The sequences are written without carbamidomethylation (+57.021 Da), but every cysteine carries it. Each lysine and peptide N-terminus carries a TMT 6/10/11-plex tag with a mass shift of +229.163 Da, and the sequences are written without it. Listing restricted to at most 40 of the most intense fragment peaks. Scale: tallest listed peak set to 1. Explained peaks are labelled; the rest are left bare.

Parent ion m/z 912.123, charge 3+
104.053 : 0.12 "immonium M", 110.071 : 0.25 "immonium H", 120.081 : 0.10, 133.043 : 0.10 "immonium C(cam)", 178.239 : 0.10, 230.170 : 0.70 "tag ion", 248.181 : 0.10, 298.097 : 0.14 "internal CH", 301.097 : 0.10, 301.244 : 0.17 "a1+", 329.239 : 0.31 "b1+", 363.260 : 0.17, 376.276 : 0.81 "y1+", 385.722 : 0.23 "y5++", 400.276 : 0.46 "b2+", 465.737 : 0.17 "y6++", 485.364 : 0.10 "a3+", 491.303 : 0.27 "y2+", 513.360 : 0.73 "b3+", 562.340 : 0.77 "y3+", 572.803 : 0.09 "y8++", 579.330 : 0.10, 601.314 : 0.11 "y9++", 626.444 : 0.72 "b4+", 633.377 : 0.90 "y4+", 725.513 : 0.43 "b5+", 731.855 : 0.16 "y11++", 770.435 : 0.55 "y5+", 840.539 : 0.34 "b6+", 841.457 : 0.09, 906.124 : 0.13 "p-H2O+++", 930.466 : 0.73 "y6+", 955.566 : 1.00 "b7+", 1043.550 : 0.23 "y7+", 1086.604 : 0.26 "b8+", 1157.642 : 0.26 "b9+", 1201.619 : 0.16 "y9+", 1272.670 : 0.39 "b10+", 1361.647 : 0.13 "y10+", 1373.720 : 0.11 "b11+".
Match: VAILVDDMADTCGTICHAADK
Match confidence: 0.99
Also possible: -
Monoisotopic mass: 2733.3542 Da | Intensity explained: 94% | Cleavages seen: 20 of 20 | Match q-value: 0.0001 | Order not shown by the fragments: none

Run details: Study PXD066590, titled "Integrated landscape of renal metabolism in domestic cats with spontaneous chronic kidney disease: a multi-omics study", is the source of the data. The sample was obtained from Felis catus. The sample: material: kidney medulla. Enzymatic digestion was performed using trypsin. Instrument = Orbitrap Fusion Lumos.